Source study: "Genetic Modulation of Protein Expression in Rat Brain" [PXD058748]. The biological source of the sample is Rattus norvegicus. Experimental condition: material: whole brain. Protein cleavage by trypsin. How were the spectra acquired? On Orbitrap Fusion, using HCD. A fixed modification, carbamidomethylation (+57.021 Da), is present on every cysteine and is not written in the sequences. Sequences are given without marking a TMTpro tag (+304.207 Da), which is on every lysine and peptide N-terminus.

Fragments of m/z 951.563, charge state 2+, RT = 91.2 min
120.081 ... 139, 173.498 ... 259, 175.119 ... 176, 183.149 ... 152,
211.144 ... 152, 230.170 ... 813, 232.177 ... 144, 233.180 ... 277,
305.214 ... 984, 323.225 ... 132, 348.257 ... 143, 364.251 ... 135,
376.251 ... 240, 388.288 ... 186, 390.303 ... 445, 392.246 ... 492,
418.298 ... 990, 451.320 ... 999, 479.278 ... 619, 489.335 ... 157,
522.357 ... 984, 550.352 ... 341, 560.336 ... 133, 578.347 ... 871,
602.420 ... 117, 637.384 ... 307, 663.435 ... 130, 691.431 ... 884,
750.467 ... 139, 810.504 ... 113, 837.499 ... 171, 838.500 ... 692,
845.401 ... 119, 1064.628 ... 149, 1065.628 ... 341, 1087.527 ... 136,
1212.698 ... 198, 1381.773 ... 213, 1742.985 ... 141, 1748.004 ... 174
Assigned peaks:
mz,ion
451.320,y1
522.357,y2
637.384,y3
750.467,y4
837.499,y5
1064.628,y7
392.246,b1
479.278,b2
578.347,b3
691.431,b4
838.500,b5
1065.628,b7
560.336,b3-H2O
364.251,a1
550.352,a3
663.435,a4
810.504,a5
120.081,imm(F)
305.214,cleaved tag
Proposed sequence: SSVLFLNSLDAK (prob. 99%)
Modified residues: only the fixed ones; Molecular formula: C74[13C]14H146N16[15N]4O25; Calculated mass: 1901.1119 Da; Explained intensity: 62%; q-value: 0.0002; Protein match: DnaJ homolog subfamily C member 10 (Dnajc10, Q498R3); Residues: 326-337